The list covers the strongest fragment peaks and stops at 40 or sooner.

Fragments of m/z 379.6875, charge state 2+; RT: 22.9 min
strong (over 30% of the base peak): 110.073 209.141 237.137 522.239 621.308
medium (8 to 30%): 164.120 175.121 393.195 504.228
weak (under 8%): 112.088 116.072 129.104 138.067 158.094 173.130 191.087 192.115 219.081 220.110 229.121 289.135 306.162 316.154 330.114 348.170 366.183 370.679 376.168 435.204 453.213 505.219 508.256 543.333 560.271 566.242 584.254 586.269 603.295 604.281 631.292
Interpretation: HVESMR
How sure: 0.99
Molecular formula: C30H51N11O10S; Calculated monoisotopic mass: 757.3541 Da; Precursor error: +8.3 ppm; Order taken from the database: none
Labelled peaks: {"y1": 175.121, "y2": 306.162, "y3": 393.195, "y4": 522.239, "y5": 621.308, "b2": 237.137, "b3": 366.183, "b4": 453.213, "b5": 584.254, "y1-NH3": 158.094, "y2-NH3": 289.135, "y3-NH3": 376.168, "y4-H2O": 504.228, "y5-H2O": 603.295, "y5-NH3": 604.281, "b3-H2O": 348.170, "b4-H2O": 435.204, "b5-H2O": 566.242, "a2": 209.141, "parent-H2O++": 370.679, "internal SM-CO": 191.087, "internal SM": 219.081, "internal VE": 229.121, "internal VES": 316.154, "imm H": 110.073, "imm R-NH3": 112.088}

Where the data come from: Organism of origin: Homo sapiens. Protein digestion was performed with trypsin. Peptides were fragmented with HCD.